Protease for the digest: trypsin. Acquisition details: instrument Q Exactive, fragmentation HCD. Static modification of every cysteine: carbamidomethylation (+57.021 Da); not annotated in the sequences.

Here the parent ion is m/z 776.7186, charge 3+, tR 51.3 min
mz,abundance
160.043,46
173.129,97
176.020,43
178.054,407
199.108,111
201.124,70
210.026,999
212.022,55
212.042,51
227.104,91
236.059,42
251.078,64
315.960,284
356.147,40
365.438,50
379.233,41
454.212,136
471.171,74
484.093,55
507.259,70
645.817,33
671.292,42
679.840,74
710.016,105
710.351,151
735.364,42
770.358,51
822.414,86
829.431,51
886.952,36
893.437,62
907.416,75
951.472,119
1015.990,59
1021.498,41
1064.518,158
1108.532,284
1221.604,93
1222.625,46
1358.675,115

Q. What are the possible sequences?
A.
#1 VTPEEDSLVHISQASLDCTVK	very strong

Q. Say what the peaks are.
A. 507.26 [y4]; 735.36 [y6]; 822.41 [y7]; 893.44 [y8]; 1021.50 [y9]; 1108.53 [y10]; 1221.60 [y11]; 1358.68 [y12]; 679.84 [y12^2+]; 829.43 [y15^2+]; 886.95 [y16^2+]; 951.47 [y17^2+]; 1015.99 [y18^2+]; 1064.52 [y19^2+]; 710.02 [y19^3+]; 201.12 [b2]; 671.29 [b6]; 173.13 [a2]; 356.15 [internal-PEE]; 471.17 [internal-PEED]; 710.35 [y19^3+ M+1]